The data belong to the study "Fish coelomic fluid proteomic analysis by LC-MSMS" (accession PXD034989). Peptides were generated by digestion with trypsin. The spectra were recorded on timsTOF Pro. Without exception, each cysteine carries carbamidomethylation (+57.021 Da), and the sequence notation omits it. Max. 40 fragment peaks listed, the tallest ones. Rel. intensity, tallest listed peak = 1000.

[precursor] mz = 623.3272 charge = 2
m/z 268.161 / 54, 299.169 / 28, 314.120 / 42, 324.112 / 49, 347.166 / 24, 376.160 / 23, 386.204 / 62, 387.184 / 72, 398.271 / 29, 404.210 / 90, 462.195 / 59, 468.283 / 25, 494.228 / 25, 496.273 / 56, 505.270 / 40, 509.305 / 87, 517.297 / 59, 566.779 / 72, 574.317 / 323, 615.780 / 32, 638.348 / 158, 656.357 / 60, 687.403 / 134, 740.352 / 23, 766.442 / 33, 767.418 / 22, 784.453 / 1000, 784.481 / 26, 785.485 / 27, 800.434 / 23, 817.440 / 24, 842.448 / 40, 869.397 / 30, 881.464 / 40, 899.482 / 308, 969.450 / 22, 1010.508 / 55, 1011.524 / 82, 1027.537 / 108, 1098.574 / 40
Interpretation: FAQDPLGLQEK (confidence 0.99)
Mass error: -0.2 ppm | Matched intensity: 79% | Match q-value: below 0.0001 | Order not fixed by the main ion series: Q9-K11
Peak assignments: 299.169 is int. GLQ | 347.166 is b3 | 386.204 is y3-H2O | 387.184 is y3-NH3 | 404.210 is y3 | 462.195 is b4 | 505.270 is y9-H2O++ | 509.305 is int. PLGLQ | 517.297 is y4 | 574.317 is y5 | 638.348 is int. PLGLQE | 687.403 is y6 | 766.442 is y7-H2O | 767.418 is y7-NH3 | 784.453 is y7 | 842.448 is b8 | 881.464 is y8-H2O | 899.482 is y8 | 1010.508 is y9-NH3 | 1027.537 is y9 | 1098.574 is y10